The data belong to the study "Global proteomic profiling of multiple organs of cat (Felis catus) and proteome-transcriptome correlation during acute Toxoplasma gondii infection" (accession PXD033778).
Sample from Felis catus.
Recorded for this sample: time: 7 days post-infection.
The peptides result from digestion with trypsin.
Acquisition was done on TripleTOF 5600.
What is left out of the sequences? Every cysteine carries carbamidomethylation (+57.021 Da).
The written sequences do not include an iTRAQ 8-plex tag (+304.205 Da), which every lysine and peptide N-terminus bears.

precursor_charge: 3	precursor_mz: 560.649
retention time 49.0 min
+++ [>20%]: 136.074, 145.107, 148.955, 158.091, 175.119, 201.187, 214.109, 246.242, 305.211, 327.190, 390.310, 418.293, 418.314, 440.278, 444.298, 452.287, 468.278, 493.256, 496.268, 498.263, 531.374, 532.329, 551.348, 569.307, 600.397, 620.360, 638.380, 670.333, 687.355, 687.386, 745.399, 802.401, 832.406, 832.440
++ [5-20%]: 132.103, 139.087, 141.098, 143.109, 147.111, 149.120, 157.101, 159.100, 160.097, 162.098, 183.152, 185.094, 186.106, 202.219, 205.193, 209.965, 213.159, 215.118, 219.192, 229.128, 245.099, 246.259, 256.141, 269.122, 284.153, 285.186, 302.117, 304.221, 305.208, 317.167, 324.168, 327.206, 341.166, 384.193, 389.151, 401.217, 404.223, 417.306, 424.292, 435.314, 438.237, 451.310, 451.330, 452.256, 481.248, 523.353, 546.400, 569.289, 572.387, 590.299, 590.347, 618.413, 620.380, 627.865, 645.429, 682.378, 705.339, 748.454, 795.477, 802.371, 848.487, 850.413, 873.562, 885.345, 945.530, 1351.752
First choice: FVSPLSWDLVGR
Chance of being right: 0.99
Elemental formula: C72[13C]7H122N19[15N]O20 | Explained intensity: 16% | Bonds covered: 8 of 11 | From protein: ABC transporter domain-containing protein (ABCA1, A0ABI7WSP6) | Protein positions: 1842-1853
Peak identities:
y1-NH3: 158.09
y1: 175.12
y2-NH3: 215.12
a1: 424.29
y4: 444.30
b1: 452.29
a2: 523.35
b2: 551.35
b3-H2O: 620.38
b3: 638.38
y6: 745.40
y7: 832.44
y8: 945.53